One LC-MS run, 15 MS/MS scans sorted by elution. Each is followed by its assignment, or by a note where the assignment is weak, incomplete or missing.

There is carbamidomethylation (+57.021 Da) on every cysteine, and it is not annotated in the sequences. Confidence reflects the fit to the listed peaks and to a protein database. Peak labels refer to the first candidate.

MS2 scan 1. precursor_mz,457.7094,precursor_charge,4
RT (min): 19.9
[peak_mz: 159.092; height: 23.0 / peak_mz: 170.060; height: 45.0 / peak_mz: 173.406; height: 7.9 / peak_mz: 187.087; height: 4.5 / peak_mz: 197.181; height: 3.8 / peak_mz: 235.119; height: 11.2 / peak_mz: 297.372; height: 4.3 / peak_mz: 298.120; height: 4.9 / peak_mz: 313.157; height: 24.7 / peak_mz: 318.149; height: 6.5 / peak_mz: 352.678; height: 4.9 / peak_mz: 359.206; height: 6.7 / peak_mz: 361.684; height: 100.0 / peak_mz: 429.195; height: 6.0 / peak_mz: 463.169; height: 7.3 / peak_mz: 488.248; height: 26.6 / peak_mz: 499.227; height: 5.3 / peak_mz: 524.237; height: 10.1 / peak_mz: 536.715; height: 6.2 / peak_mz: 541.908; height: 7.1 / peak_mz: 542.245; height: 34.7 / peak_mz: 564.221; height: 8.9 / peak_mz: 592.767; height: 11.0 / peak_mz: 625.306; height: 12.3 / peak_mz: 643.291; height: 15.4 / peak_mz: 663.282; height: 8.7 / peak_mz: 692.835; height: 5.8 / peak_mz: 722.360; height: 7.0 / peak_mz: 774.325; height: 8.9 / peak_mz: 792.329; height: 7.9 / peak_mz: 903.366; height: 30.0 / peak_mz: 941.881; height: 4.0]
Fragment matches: y3 = 359.206; y4 = 488.248; y5 = 625.306; y5++ = 313.157; y6 = 722.360; y6++ = 361.684; y9++ = 524.237; y10++ = 592.767; y11++ = 643.291; y11+++ = 429.195; y6-H2O++ = 352.678; b2-NH3 = 298.120; int. PH = 235.119; int. HGH(ox)D = 463.169; imm W = 159.092
Putative peptide: WQEVTHGH(ox)DPHESPR - medium or WQEVTH(ox)GHDPHESPR - very low
The site of the modification is ambiguous.

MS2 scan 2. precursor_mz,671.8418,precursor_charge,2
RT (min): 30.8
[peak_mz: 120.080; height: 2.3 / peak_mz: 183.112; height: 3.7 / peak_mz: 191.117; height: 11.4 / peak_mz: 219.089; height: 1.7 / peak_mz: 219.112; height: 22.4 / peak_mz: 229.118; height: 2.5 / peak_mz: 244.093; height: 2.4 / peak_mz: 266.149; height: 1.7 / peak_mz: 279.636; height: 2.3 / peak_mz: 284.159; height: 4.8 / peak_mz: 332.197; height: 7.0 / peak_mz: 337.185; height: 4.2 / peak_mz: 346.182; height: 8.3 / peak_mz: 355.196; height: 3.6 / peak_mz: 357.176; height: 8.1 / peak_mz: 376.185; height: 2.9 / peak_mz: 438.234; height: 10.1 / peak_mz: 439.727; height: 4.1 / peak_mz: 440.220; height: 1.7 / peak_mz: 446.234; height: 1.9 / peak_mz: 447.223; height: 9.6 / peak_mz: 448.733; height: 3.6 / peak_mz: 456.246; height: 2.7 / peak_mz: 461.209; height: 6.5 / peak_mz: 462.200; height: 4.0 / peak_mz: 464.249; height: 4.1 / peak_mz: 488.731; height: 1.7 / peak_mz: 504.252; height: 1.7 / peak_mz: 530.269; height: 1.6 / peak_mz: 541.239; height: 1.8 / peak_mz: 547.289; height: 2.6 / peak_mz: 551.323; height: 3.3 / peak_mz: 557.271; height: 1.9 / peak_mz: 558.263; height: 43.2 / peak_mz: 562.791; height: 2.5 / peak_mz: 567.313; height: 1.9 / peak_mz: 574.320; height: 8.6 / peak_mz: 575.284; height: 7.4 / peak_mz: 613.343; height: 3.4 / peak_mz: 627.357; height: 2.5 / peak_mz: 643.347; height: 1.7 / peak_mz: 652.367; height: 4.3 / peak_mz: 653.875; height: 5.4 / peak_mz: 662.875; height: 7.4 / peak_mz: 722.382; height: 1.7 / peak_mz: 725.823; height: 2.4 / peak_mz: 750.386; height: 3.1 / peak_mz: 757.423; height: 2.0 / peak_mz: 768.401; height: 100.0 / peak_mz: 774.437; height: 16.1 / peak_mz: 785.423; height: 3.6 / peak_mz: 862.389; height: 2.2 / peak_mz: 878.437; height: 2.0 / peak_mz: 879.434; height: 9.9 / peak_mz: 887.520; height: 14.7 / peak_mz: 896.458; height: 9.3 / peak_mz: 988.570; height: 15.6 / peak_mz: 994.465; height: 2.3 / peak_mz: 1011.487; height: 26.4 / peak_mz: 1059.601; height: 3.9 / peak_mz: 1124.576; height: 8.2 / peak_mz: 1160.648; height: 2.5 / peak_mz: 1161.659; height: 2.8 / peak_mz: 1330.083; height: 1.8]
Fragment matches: y3 = 346.182; y4 = 461.209; y5 = 558.263; y7 = 768.401; y8 = 896.458; y8++ = 448.733; y9 = 1011.487; y10 = 1124.576; y10++ = 562.791; b2 = 219.112; b3 = 332.197; b4 = 447.223; b5 = 575.284; b7 = 785.423; y5-NH3 = 541.239; y7-NH3++ = 376.185; y8-NH3 = 879.434; y8-NH3++ = 440.220; y9-NH3 = 994.465; b5-H2O = 557.271; a2 = 191.117; a5 = 547.289; a7 = 757.423; int. LD = 229.118; int. DQ = 244.093; int. LDQ = 357.176; imm F = 120.080
Putative peptide: AFLDQPLPN(deam)GNR - high
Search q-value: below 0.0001
Protein's organism: Ferrimicrobium acidiphilum
Residues the ladder does not order: A1-F2, P6-L7, G10-R12

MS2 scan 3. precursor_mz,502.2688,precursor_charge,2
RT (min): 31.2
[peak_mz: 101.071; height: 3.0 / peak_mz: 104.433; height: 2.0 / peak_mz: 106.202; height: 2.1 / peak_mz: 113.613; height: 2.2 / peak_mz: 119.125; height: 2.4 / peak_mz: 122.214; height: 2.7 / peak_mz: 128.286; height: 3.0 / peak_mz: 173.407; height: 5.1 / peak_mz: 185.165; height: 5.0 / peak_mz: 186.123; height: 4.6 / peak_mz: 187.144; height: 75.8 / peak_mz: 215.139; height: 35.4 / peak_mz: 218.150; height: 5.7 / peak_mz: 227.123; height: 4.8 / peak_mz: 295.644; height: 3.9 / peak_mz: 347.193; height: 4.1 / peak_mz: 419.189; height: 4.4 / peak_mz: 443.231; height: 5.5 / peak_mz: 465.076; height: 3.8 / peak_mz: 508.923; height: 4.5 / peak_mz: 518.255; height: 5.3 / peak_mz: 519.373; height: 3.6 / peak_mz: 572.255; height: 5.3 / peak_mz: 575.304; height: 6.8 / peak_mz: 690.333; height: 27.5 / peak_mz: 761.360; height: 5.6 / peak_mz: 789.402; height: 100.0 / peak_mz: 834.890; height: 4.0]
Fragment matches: y2 = 218.150; y3 = 347.193; y5 = 575.304; y6 = 690.333; y7 = 789.402; b2 = 215.139; y8-NH3++ = 443.231; a2 = 187.144
Putative peptide: TLVN(deam)DLQ(deam)AK - high
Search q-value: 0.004
Protein's organism: Ferrimicrobium acidiphilum
Residues the ladder does not order: T1-L2, D5-L6, A8-K9

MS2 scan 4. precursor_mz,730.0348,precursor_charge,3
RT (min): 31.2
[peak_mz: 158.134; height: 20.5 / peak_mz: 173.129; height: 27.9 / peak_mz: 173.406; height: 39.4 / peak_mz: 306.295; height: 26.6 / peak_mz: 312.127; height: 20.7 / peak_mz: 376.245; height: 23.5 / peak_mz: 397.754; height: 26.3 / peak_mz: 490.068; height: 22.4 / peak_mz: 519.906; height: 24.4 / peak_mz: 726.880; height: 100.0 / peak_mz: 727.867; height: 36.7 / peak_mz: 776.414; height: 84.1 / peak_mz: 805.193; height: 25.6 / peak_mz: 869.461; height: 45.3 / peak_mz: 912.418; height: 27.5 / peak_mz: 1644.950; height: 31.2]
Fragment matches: y16++ = 726.880; y17++ = 776.414; y19++ = 869.461
Putative peptide: SEAYSVVGGGDSVAALHQ(deam)AGLAK - low

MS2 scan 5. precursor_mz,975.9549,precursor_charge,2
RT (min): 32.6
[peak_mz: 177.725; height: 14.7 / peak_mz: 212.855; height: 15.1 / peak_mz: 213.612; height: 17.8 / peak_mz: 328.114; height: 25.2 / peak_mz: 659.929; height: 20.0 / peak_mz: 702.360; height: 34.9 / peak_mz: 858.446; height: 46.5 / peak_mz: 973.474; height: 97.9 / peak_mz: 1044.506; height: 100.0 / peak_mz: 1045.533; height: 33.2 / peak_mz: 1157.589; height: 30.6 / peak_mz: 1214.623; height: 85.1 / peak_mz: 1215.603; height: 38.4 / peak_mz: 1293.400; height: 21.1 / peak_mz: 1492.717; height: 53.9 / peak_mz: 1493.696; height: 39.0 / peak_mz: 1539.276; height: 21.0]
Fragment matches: y6 = 702.360; y8 = 858.446; y9 = 973.474; y10 = 1044.506; y11 = 1157.589; y12 = 1214.623; y14 = 1492.717; b3-H2O = 328.114
Putative peptide: EDTIDYGLAN(deam)GVQ(deam)VNANR - low or EDTIDYGLAN(deam)GVQVN(deam)ANR - very low or EDTIDYGLAN(deam)GVQVNAN(deam)R - very low
The site of the modification is ambiguous.
Protein's organism: Ferrimicrobium acidiphilum

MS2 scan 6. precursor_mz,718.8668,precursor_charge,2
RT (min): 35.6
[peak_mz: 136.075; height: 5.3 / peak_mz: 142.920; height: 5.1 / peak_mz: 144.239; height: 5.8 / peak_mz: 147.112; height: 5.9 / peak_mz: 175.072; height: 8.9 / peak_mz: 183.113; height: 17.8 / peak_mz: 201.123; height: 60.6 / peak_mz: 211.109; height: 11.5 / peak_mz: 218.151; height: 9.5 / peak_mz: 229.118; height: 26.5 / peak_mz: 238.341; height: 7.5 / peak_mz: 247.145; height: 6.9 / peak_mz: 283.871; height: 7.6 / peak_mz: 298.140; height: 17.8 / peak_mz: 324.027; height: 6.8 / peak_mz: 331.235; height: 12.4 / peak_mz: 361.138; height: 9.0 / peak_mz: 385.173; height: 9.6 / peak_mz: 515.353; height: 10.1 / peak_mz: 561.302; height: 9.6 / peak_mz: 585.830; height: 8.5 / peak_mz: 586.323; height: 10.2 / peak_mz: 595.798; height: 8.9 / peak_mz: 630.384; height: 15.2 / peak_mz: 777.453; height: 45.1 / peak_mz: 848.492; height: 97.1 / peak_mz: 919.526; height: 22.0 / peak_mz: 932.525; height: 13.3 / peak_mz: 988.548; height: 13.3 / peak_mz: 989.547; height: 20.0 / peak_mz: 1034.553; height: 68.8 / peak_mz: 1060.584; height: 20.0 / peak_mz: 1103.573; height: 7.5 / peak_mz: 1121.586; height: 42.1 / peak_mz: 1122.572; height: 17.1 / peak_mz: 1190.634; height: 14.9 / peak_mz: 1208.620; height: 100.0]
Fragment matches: y1 = 147.112; y2 = 218.151; y3 = 331.235; y5 = 515.353; y6 = 630.384; y7 = 777.453; y8 = 848.492; y9 = 919.526; y10 = 1034.553; y11 = 1121.586; y11++ = 561.302; y12 = 1208.620; b2 = 229.118; y11-H2O = 1103.573; b2-H2O = 211.109; b3-H2O = 298.140; b4-H2O = 385.173; a2 = 201.123; int. SS = 175.072; int. SSN(deam)A = 361.138
Putative peptide: EVSSN(deam)AAFDALLAK - high
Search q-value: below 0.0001
Protein's organism: Ferrimicrobium acidiphilum
Residues the ladder does not order: E1-V2, A10-L11

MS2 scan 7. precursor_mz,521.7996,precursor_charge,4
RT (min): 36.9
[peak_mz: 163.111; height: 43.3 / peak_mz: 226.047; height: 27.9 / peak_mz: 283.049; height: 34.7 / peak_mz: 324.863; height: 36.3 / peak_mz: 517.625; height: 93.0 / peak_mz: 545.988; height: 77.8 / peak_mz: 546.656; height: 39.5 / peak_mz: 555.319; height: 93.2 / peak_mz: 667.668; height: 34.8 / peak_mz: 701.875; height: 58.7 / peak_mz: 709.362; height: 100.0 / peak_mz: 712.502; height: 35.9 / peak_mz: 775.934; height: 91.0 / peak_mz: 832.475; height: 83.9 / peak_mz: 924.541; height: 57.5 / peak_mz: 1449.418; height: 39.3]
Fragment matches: none
Putative peptide: no reliable match

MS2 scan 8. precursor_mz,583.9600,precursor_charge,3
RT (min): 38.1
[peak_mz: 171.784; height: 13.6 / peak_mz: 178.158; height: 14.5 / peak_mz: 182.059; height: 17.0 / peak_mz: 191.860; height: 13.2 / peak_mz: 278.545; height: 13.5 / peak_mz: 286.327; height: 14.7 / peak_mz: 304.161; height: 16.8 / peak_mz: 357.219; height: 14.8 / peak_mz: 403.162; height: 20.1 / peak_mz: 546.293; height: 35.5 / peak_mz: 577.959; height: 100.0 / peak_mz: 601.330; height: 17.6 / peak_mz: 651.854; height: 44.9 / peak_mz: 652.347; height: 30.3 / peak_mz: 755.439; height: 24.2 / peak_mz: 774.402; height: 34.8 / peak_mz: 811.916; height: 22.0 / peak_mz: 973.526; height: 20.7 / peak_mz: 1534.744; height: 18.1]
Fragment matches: y2 = 304.161; y4 = 546.293; y6 = 774.402; y8 = 973.526; y10++ = 601.330; y11++ = 651.854; precursor-H2O+++ = 577.959; int. KEV = 357.219
Putative peptide: QN(deam)GFTDIAKEVIEER - medium or Q(deam)NGFTDIAKEVIEER - very low
Protein's organism: Ferrimicrobium acidiphilum

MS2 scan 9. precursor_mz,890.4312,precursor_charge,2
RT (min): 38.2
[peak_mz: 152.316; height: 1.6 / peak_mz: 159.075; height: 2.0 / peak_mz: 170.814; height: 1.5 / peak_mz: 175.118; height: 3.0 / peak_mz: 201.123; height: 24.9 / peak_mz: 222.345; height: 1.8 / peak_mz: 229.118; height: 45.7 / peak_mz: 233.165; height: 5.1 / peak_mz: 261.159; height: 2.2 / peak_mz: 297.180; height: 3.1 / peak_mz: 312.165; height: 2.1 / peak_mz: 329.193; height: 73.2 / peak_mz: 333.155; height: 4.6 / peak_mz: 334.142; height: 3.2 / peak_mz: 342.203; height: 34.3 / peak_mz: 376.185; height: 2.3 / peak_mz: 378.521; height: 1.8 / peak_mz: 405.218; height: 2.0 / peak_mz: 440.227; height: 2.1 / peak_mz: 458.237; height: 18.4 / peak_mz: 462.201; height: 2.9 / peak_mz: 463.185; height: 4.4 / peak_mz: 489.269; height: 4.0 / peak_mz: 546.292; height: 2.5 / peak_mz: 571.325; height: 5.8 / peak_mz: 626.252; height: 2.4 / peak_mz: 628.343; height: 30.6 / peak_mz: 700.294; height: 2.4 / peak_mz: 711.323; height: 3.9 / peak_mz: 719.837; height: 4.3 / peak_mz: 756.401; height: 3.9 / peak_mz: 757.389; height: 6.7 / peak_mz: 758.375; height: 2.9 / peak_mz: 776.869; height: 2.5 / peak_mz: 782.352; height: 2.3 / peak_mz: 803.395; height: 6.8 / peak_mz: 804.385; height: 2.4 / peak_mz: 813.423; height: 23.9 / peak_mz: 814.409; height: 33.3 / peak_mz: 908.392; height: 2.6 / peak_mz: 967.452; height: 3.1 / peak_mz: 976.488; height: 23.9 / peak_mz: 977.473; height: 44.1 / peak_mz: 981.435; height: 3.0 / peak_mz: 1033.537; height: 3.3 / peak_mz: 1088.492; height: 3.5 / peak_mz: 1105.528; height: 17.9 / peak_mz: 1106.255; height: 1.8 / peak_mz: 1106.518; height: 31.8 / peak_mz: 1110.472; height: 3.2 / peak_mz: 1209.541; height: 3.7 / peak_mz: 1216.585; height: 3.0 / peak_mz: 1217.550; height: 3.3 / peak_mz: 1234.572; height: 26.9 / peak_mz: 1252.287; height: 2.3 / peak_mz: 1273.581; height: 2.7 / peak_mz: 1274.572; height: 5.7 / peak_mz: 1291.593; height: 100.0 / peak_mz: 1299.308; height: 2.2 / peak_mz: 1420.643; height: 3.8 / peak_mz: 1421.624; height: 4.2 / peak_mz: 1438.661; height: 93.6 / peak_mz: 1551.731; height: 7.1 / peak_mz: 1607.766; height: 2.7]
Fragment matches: y1 = 175.118; y3 = 329.193; y4 = 458.237; y5 = 571.325; y6 = 628.343; y7 = 757.389; y8 = 814.409; y9 = 977.473; y10 = 1106.518; y11 = 1234.572; y12 = 1291.593; y13 = 1438.661; y13++ = 719.837; y14 = 1551.731; b2 = 229.118; b3 = 342.203; b4 = 489.269; b5 = 546.292; b7 = 803.395; b11 = 1209.541; y3-NH3 = 312.165; y4-H2O = 440.227; y10-H2O = 1088.492; y11-NH3 = 1217.550; y12-H2O = 1273.581; y12-NH3 = 1274.572; y13-H2O = 1420.643; y13-NH3 = 1421.624; y13-NH3++ = 711.323; a2 = 201.123; int. IF-CO = 233.165; int. IF = 261.159; int. FGQ = 333.155; int. FGQE = 462.201
Putative peptide: DLIFGQEYGQ(deam)GLEPGR - fairly high or DLIFGQ(deam)EYGQGLEPGR - very low
The site of the modification is ambiguous.
Protein's organism: Ferrimicrobium acidiphilum
Residues the ladder does not order: D1-L2, P14-G15

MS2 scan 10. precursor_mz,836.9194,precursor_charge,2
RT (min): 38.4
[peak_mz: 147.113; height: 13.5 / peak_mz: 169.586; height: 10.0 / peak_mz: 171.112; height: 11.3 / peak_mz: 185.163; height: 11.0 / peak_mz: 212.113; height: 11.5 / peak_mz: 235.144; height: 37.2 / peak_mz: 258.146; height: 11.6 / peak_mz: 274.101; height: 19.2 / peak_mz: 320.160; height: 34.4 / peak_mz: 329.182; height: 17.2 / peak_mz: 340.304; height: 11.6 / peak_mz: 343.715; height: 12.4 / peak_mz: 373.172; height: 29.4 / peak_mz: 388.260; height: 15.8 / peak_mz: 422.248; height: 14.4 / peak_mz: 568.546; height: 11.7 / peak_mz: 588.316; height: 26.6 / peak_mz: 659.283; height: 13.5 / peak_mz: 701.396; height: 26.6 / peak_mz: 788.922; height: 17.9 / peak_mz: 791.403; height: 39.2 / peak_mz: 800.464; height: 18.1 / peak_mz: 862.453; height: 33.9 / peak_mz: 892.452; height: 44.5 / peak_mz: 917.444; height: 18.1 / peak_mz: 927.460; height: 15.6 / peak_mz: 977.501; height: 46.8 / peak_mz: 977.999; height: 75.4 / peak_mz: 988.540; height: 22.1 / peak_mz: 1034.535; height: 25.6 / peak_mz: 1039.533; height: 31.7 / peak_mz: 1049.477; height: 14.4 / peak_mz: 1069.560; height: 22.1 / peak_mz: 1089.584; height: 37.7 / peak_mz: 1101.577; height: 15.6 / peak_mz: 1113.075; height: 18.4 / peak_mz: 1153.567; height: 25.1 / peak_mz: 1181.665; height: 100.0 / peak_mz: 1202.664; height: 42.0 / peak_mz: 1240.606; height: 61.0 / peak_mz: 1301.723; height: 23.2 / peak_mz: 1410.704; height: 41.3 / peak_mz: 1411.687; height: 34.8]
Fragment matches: y1 = 147.113; y3 = 388.260; y6 = 791.403; y7 = 892.452; y8 = 1039.533; y9 = 1153.567; y10 = 1240.606; y12 = 1410.704; b3 = 320.160; y2-NH3 = 258.146; a2 = 235.144
Putative peptide: YVGLSNFTGW(diox)QLQK - fairly high
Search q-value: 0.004
Protein's organism: Ferrimicrobium acidiphilum
Residues the ladder does not order: Y1-V2, G9-Q11, L12-Q13

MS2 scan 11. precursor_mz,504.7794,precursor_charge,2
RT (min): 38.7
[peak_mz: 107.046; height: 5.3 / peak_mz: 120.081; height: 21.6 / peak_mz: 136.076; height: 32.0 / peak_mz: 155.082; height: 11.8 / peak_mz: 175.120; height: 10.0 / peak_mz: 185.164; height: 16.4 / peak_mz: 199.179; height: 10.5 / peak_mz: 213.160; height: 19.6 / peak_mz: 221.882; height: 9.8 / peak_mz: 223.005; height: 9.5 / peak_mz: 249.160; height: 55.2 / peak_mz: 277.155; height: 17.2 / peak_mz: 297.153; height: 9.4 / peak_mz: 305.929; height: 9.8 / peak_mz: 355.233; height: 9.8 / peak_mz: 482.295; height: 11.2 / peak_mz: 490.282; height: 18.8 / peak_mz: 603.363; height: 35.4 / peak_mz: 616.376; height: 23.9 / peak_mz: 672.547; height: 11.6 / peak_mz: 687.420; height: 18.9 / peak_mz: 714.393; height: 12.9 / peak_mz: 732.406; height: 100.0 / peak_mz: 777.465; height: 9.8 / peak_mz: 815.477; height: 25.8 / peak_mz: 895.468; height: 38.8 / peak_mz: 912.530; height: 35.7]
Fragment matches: y1 = 175.120; y3 = 490.282; y4 = 603.363; y5 = 732.406; y6 = 895.468; b2 = 277.155; y5-H2O = 714.393; a2 = 249.160; imm Y = 136.076
Putative peptide: LYELIW(ox)R - medium

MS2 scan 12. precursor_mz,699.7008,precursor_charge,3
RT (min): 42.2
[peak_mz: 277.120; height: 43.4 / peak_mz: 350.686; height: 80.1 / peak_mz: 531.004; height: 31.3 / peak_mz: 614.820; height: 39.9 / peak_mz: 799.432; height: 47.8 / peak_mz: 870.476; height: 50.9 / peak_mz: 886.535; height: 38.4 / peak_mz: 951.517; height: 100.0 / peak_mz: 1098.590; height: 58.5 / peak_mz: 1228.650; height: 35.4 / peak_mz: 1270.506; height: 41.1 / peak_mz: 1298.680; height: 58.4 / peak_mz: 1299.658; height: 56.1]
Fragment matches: y6++ = 350.686; y7 = 799.432; y8 = 870.476; b10 = 951.517; b11 = 1098.590; b13 = 1298.680; int. FE = 277.120
Putative peptide: VPLLAN(deam)GGLDFEAVPEEVAR - medium

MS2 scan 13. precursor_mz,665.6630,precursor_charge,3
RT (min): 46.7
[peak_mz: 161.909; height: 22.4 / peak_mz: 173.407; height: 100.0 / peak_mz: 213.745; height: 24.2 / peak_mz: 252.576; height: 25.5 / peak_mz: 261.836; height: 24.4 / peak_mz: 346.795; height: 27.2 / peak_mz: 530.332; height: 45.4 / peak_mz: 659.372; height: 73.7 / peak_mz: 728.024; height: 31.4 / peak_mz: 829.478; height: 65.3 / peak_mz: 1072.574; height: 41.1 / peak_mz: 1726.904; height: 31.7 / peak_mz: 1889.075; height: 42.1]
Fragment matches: y4 = 530.332; y5 = 659.372; y7 = 829.478; y9 = 1072.574
Putative peptide: FLSDSEMLNEGLQ(deam)LIER - fairly high
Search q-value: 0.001
Protein's organism: Ferrimicrobium acidiphilum
Residues the ladder does not order: F1-L8, N9-E10, G11-L12, L14-R17

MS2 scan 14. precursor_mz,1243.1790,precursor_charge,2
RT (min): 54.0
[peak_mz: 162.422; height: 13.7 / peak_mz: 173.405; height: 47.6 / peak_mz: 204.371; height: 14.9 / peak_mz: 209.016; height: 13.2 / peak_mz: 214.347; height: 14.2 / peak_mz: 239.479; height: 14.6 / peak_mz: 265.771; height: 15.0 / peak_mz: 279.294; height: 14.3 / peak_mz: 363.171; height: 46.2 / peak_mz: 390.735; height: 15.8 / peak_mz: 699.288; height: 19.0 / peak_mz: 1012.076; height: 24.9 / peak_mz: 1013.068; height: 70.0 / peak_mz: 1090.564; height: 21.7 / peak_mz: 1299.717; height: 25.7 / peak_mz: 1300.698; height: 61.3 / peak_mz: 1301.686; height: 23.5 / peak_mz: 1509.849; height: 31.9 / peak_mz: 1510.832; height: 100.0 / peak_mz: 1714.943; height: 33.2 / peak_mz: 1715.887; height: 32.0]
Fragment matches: y10 = 1090.564; y12 = 1300.698; y14 = 1510.832; y16 = 1714.943; b3 = 363.171
Putative peptide: YQAVPVLGFPIPLPGDAFQ(deam)VLSR - low

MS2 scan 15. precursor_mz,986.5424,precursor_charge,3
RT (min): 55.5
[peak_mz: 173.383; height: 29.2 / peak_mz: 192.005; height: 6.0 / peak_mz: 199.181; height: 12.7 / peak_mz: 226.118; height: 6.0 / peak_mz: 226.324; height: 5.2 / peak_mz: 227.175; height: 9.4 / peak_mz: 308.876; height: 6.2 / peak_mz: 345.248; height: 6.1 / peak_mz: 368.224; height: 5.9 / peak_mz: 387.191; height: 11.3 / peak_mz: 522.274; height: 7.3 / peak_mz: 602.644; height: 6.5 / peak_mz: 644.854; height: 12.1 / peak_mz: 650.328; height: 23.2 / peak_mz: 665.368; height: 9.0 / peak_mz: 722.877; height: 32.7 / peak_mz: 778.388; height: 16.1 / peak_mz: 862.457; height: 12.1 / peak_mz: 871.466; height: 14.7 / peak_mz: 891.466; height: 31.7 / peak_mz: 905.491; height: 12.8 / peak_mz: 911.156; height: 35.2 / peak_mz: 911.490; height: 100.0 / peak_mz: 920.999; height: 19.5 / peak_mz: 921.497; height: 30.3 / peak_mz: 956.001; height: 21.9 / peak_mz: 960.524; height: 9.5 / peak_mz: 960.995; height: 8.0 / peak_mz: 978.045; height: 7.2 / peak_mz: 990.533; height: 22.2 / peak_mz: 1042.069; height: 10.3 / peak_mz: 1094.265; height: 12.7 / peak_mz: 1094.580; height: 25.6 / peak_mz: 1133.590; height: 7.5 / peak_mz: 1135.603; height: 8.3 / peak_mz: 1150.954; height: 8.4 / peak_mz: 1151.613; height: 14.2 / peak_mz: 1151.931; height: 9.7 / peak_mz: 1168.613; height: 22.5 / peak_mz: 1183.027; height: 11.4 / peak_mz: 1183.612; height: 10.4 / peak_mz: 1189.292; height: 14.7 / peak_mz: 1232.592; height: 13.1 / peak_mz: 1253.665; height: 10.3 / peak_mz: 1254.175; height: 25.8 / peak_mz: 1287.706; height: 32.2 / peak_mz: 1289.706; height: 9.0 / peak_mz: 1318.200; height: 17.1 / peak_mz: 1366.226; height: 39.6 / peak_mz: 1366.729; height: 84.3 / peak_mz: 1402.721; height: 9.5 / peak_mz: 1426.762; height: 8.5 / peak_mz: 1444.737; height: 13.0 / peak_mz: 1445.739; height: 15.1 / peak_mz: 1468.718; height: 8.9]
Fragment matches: y4 = 522.274; y6 = 650.328; y7 = 778.388; y8 = 891.466; y9 = 990.533; y12 = 1287.706; y13 = 1402.721; y22++ = 1168.613; y24++ = 1253.665; y27++ = 1366.226; y27+++ = 911.156; b2 = 227.175; a2 = 199.181; int. PGA = 226.118; y27+++ 13C = 911.490; y24++ 13C = 1254.175; y27++ 13C = 1366.729
Putative peptide: ILPGAGIAAVIAHLEQ(deam)DPSLVIQGAEAFR - medium

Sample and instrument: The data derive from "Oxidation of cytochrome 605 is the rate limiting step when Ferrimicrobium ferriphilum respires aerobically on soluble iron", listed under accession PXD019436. Taxonomy: Ferrimicrobium acidiphilum DSM 19497. Proteins were subjected to digestion with trypsin. Run on Orbitrap Fusion, fragmented with HCD.